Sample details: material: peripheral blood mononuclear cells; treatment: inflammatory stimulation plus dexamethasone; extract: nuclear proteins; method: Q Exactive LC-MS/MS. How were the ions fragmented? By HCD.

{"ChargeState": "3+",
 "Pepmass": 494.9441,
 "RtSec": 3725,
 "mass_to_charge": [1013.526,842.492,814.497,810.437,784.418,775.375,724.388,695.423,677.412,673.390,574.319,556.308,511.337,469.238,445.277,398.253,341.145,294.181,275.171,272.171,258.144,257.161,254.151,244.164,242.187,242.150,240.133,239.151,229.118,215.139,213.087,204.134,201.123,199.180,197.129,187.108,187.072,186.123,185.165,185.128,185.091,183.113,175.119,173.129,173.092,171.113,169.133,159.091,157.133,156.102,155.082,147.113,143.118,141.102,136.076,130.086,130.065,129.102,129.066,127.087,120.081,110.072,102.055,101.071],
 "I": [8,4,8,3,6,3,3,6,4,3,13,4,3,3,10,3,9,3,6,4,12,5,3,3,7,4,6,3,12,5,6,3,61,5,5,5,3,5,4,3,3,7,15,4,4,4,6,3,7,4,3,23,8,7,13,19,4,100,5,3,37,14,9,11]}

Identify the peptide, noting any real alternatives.
DLLKPDQVEGIQK (secure)

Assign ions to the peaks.
101.071: imm(Q), 102.055: imm(E), 129.102: y1-H2O, 130.086: y1-NH3, 147.113: y1, 201.123: a2, 229.118: b2, 257.161: y2-H2O, 258.144: y2-NH3, 275.171: y2, 341.145: int(PDQ), 445.277: y4, 469.238: int(KPDQ), 556.308: y5-H2O, 574.319: y5, 673.390: y6, 784.418: y7-NH3, 810.437: b7, 1013.526: y9